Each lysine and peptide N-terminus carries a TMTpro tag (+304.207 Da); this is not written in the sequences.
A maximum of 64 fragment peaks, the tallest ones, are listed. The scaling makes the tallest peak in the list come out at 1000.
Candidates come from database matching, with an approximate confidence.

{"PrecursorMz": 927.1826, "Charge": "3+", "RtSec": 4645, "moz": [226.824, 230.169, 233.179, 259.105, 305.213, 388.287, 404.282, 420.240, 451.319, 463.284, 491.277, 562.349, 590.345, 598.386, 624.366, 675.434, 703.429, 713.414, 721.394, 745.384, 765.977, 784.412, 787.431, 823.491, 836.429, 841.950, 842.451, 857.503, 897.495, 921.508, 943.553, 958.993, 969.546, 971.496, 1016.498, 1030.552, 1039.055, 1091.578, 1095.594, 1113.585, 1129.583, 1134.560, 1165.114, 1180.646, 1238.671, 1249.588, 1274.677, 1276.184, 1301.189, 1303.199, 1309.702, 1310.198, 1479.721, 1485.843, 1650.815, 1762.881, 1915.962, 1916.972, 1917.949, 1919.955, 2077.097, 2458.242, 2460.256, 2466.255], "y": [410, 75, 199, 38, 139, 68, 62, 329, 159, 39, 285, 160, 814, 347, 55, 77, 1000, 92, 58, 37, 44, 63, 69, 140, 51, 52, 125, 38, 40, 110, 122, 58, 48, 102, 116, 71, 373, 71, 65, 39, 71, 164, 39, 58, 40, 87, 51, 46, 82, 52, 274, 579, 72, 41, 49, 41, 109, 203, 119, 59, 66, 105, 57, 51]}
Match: DAVIPGLQKDYEEDFK (50%); alternatively DAVIPGIQKDYEEDFK (50%)
I/L variants: identical fragment masses.
Observed mass: 2778.526 Da
Peak labels, assuming the first: 451.32 y1, 598.39 y2, 713.41 y3, 842.45 y4, 971.50 y5, 1134.56 y6, 1249.59 y7, 2077.10 y12, 1039.06 y12++, 1095.59 y13++, 1180.65 y15++, 787.43 y15+++, 420.24 b1, 491.28 b2, 590.35 b3, 703.43 b4, 857.50 b6, 765.98 b9++, 823.49 b10++, 969.55 b12++, 1091.58 b14++, 1165.11 b15++, 463.28 a2, 562.35 a3, 675.43 a4, 921.51 prec-NH3+++, 943.55 internal-PGLQKD, 305.21 tag ion

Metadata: Digestion: trypsin. The experiment used Orbitrap Fusion Lumos as its mass spectrometer.